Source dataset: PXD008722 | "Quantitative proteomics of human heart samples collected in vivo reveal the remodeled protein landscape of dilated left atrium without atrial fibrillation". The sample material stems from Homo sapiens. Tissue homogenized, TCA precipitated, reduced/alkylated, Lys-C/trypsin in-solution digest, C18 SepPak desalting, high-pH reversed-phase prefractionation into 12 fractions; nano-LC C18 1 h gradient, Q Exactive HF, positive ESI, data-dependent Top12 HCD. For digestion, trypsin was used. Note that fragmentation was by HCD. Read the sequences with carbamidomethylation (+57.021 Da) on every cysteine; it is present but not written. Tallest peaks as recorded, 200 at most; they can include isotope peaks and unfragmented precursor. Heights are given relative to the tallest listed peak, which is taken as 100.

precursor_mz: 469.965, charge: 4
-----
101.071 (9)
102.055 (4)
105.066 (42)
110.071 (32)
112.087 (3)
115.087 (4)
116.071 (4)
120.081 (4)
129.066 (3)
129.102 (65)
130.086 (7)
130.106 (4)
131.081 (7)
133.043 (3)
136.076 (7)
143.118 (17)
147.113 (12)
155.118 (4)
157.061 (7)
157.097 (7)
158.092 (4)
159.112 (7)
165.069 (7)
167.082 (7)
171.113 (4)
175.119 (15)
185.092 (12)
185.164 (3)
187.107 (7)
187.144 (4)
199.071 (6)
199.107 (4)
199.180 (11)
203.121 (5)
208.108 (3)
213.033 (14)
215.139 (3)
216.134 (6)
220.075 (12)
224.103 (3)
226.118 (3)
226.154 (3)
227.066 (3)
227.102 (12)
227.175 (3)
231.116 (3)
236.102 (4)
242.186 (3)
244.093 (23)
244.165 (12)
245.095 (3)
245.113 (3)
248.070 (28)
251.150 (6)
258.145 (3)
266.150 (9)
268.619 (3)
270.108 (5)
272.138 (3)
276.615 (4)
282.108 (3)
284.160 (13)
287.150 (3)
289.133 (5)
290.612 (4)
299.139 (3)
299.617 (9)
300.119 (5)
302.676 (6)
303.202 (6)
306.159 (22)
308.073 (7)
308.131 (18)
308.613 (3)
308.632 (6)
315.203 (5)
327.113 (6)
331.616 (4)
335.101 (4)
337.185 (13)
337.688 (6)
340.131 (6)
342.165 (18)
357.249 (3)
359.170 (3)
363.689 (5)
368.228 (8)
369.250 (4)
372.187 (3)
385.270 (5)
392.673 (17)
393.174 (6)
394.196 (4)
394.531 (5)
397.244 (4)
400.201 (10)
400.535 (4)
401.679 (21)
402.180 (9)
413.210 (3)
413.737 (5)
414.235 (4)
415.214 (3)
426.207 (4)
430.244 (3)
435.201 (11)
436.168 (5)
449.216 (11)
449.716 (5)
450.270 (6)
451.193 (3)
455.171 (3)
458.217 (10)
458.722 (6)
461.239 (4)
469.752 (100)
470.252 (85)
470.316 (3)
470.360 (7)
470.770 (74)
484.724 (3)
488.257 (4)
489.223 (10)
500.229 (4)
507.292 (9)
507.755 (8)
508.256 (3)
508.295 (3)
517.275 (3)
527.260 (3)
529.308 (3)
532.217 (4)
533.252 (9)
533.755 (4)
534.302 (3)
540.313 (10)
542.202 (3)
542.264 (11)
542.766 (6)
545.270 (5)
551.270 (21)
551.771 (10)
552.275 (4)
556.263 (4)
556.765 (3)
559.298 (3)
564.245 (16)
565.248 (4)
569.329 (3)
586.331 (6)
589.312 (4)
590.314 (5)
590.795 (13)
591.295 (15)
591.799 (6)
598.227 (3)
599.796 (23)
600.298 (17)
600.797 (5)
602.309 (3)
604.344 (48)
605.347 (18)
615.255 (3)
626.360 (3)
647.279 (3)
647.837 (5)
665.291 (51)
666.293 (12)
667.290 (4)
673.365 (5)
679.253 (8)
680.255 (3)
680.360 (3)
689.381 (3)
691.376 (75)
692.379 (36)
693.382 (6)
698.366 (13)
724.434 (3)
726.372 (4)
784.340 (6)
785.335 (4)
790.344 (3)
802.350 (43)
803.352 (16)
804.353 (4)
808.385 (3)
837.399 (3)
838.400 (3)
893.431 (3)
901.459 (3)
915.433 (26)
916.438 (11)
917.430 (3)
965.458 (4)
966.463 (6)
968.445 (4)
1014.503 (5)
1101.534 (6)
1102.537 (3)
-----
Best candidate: M(ox)CKQDPSVLHTEEMR [0.99]
PTMs: oxidation on M1 | Chemical formula: C75H125N23O27S3 | Calculated monoisotopic mass: 1875.8277 Da | Cleavages seen: 12 of 14 | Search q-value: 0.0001 | Measured neutral mass: 1875.831 Da | Residues the ladder does not order: M1-C2, Q4-D5
Fragment assignments:
- 101.071: imm(Q)
- 102.055: imm(E)
- 110.071: imm(H)
- 112.087: imm(R-17)
- 133.043: imm(C(cam))
- 158.092: y1-17
- 175.119: y1
- 266.150: int. PSV-18
- 282.108: int. DPS-18
- 284.160: int. PSV
- 289.133: y2-17
- 300.119: int. DPS
- 306.159: y2
- 308.073: b2
- 331.616: b5-17^2+
- 340.131: b5^2+
- 372.187: int. KQD
- 392.673: y6-18^2+
- 393.174: y6-18^2+ iso1
- 397.244: int. PSVL
- 400.201: y10^3+
- 400.535: y10^3+ iso1
- 401.679: y6^2+
- 402.180: y6^2+ iso1
- 435.201: y3
- 436.168: b3
- 449.216: y7-18^2+
- 449.716: y7-18^2+ iso1
- 458.217: y7^2+
- 458.722: y7^2+ iso1
- 500.229: b4-64
- 507.755: y8^2+
- 508.256: y8^2+ iso1
- 532.217: int. CKQD
- 534.302: int. PSVLH
- 542.264: y9-18^2+
- 542.766: y9-18^2+ iso1
- 551.270: y9^2+
- 551.771: y9^2+ iso1
- 552.275: y9^2+ iso2
- 564.245: y4
- 565.248: y4 iso1
- 590.795: y10-18^2+
- 591.295: y10-18^2+ iso1
- 591.799: y10-18^2+ iso2
- 599.796: y10^2+
- 600.298: y10^2+ iso1
- 600.797: y10^2+ iso2
- 615.255: b5-64
- 647.279: y5-18
- 665.291: y5
- 666.293: y5 iso1
- 679.253: b5
- 680.255: b5 iso1
- 784.340: y6-18
- 802.350: y6
- 803.352: y6 iso1
- 804.353: y6 iso2
- 915.433: y7
- 916.438: y7 iso1
- 1014.503: y8
- 1101.534: y9
- 1102.537: y9 iso1